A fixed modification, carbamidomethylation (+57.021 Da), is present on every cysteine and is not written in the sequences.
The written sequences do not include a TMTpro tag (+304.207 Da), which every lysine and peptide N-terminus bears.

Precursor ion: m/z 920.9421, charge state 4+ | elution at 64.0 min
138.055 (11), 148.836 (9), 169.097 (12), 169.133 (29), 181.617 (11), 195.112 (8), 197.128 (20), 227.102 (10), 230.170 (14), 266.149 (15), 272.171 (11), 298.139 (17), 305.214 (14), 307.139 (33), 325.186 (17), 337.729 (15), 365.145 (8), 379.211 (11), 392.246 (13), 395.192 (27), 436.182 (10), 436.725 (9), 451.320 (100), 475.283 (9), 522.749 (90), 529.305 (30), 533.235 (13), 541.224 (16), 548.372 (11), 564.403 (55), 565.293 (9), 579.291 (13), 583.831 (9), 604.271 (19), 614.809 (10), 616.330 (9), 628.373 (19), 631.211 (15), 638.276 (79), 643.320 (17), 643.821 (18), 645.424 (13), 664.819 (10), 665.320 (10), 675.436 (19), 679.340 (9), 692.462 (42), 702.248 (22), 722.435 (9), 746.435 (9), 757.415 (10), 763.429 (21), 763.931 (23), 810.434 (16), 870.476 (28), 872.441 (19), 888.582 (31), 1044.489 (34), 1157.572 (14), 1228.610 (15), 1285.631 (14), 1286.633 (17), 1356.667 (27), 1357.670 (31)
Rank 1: SHVEDGDIAGAPAS(ph)S(ph)PEAPPAEQDPVQLK
Probability correct: 99%
Modified residues: phosphorylation on S14 and phosphorylation on S15; Elemental formula: C140[13C]14H246N36[15N]4O59P2; Calculated monoisotopic mass: 3679.7305 Da; Intensity explained: 74%; From protein: Ribosome-binding protein 1 (RRBP1, Q9P2E9); Neutral mass: 3679.739 Da; Residues the ladder does not order: G6-D7, P12-A18, P19-D24, P25-V26
Assignments:
138.055 11 unassigned
148.836 9 unassigned
169.097 12 internal AP
169.133 29 internal PV-CO
181.617 11 unassigned
195.112 8 internal PP
197.128 20 internal PV
227.102 10 internal PE
230.170 14 unassigned
266.149 15 internal APP
272.171 11 unassigned
298.139 17 internal PEA
305.214 14 tag ion
307.139 33 unassigned
325.186 17 internal PVQ
337.729 15 unassigned
365.145 8 unassigned
379.211 11 b4++
392.246 13 b1
395.192 27 internal PEAP
436.182 10 unassigned
436.725 9 b5++
451.320 100 y1
475.283 9 unassigned
522.749 90 b7++
529.305 30 b2
533.235 13 unassigned
541.224 16 internal PAEQD
548.372 11 unassigned
564.403 55 y2
565.293 9 unassigned
579.291 13 b8++
583.831 9 unassigned
604.271 19 unassigned
614.809 10 b9++
616.330 9 unassigned
628.373 19 b3
631.211 15 unassigned
638.276 79 internal PPAEQD
643.320 17 b10++
643.821 18 b10++ 13C
645.424 13 unassigned
664.819 10 unassigned
665.320 10 unassigned
675.436 19 y3-NH3
679.340 9 unassigned
692.462 42 y3
702.248 22 unassigned
722.435 9 unassigned
746.435 9 unassigned
757.415 10 b4
763.429 21 y11++
763.931 23 y11++ 13C
810.434 16 unassigned
870.476 28 unassigned
872.441 19 b5
888.582 31 y5
1044.489 34 b7
1157.572 14 b8
1228.610 15 b9
1285.631 14 b10
1286.633 17 b10 13C
1356.667 27 b11
1357.670 31 b11 13C

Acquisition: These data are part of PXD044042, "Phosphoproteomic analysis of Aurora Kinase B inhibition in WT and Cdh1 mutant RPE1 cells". Organism: Homo sapiens. The study asks how inhibition of Aurora kinase B with barasertib changes protein phosphorylation in wild-type and Cdh1 mutant RPE1 cells. Conditions were multiplexed with TMT16 labelling, and phosphopeptides were enriched and analysed; both runs hold the pooled labelled mix. Sample conditions: strain: RPE1; material: cells; tmt mix: wild type and Cdh1 mutant, barasertib and untreated. Enzyme used for proteolysis: trypsin. MS instrument: Orbitrap Eclipse | fragmentation: HCD.